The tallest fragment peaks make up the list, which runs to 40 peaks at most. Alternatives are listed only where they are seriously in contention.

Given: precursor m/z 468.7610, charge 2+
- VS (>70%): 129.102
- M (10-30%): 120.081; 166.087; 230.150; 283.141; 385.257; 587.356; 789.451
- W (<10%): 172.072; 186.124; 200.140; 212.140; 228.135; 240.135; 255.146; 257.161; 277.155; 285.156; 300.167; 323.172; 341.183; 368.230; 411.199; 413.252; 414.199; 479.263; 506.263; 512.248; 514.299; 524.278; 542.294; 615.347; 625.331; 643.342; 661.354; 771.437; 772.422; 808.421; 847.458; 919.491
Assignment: KGNIETKF (0.99)
Calculated monoisotopic mass: 935.5076 Da | Cleavages seen: 7 of 7 | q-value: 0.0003 | From protein: Isocitrate dehydrogenase [NAD] subunit, mitochondrial (idhg-1, Q20049) | Residues the ladder does not order: none
Peak annotations:
- 120.08: imm. F
- 166.09: y1
- 186.12: b2
- 277.16: y2-NH3
- 283.14: b3-NH3
- 285.16: int(GNI)
- 300.17: b3
- 385.26: a4
- 413.25: b4
- 414.20: int(GNIE)
- 506.26: y4-H2O
- 514.30: a5
- 542.29: b5
- 615.35: a6
- 625.33: b6-H2O
- 643.34: b6
- 771.44: b7
- 808.42: y7

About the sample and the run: The sample derives from Caenorhabditis elegans. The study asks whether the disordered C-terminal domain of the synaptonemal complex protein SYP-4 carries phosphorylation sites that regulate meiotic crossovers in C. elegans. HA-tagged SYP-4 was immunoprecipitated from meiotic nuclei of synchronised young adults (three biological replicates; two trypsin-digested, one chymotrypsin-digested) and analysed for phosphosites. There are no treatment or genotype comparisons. Experimental condition: strain: syp-4::ha(ie29); gfp::cosa-1(meIs8); genotype: HA-tagged SYP-4, GFP-tagged COSA-1; material: meiotic nuclei from germline; time: young adult (48 hours after L1); medium: peptone-enriched nematode growth medium with E. coli OP50; treatment: bait: anti-HA antibody (SYP-4::HA); extract: anti-HA immunoprecipitation, in-gel digestion. Proteolytic enzyme: chymotrypsin.